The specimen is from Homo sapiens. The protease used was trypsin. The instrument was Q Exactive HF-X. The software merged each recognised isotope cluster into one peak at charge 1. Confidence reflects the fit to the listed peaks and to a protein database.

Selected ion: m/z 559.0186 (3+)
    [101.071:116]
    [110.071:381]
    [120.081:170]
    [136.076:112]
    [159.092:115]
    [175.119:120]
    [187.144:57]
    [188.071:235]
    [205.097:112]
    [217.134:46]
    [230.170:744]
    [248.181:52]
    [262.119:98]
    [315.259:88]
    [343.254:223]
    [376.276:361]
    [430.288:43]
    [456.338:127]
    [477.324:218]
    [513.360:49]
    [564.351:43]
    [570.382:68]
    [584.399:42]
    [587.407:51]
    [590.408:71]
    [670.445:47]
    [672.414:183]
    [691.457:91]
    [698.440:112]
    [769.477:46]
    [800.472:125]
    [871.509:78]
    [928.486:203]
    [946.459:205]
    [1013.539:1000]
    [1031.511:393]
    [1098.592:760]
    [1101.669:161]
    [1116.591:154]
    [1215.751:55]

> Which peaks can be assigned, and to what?
imm(Q) = 101.071 | intact tag = 230.170 | a_1 = 315.259 | b_1 = 343.254 | y_1 = 376.276 | b_2 = 430.288 | y_2 = 477.324 | y_3 = 590.408 | b_4 = 672.414 | y_4 = 691.457 | b_5 = 800.472 | b_6 = 871.509

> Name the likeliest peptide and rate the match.
(+229.16)-LSEIQALTLTK(+229.16)
Probability: 99%
Not ruled out: none close

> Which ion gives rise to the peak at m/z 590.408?
For m/z 590.408, the assignment is y_3: the last 3 residues (LTK), charge 1+.

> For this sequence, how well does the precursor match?
The computed m/z is 559.0184; the error is therefore +0.4 ppm.